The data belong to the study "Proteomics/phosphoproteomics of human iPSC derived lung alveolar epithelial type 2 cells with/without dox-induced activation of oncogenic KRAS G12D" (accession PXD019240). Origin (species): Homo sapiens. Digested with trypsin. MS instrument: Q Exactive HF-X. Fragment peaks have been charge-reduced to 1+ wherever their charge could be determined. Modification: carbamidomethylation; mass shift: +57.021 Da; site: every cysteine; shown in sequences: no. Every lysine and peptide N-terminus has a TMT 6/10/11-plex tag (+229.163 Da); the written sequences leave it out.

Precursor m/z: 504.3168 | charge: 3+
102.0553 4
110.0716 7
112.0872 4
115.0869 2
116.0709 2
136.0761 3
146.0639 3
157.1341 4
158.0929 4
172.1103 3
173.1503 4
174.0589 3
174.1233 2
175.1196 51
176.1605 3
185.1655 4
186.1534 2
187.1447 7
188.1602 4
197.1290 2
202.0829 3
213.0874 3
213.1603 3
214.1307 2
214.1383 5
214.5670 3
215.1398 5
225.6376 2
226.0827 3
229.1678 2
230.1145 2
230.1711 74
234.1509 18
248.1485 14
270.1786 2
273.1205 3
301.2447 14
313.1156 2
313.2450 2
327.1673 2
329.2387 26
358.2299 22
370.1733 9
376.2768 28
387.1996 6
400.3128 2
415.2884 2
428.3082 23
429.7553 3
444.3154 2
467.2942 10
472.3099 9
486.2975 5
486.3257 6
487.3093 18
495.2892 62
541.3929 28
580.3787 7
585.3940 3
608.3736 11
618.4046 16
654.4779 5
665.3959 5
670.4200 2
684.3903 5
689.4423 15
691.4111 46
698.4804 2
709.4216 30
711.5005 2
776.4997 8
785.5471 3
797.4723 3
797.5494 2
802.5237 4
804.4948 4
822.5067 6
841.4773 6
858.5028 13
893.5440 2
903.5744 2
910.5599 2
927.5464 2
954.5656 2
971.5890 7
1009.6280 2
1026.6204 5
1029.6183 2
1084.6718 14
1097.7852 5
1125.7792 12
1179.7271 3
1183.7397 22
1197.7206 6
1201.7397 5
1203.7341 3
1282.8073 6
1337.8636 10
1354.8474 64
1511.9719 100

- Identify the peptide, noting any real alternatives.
  QHITLALEK
Reliability: almost certain

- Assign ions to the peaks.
  * 230.1711 = cleaved tag
* 495.2892 = b2
* 691.4111 = b4-H2O
* 709.4216 = b4
* 376.2768 = y1
* 358.2299 = b1
* 487.3093 = y2-H2O
* 618.4046 = y3
* 689.4423 = y4
* 248.1485 = b2 2+
* 608.3736 = b3
* 467.2942 = a2
* 110.0716 = immonium H
* 580.3787 = a3
* 822.5067 = b5
* 802.5237 = y5
* 804.4948 = b5-H2O
* 102.0553 = immonium E
* 903.5744 = y6
* 893.5440 = b6

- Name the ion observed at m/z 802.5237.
  The peak at m/z 802.5237 is the ion y5, which here means the last 5 residues (LALEK), charge 1+.